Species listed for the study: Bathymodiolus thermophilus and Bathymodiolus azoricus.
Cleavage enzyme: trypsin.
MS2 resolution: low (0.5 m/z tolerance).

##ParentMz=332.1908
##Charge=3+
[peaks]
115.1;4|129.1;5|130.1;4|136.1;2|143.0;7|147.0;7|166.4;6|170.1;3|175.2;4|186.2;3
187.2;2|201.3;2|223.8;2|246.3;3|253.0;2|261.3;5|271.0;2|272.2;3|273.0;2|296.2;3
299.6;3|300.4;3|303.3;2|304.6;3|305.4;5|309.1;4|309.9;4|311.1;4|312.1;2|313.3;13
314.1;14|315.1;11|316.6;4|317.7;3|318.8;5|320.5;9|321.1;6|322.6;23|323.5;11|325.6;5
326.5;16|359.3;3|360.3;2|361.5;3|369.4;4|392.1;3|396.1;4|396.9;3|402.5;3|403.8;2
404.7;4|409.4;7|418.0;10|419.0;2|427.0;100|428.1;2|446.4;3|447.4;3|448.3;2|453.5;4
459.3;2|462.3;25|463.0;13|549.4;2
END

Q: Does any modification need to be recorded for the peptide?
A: No, there is none to report.

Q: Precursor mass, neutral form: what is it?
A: 993.551 Da, from (m/z − 1.00728) × 3.

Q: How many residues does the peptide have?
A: Residue count: 9.

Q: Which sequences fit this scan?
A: AADKYSIVK
Confidence: confident, 99%

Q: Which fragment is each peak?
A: 147.0 [y1], 359.3 [y3], 446.4 [y4], 427.0 [y7^2+], 462.3 [y8^2+], 143.0 [b2], 418.0 [y7-H2O^2+], 326.5 [precursor-H2O^3+]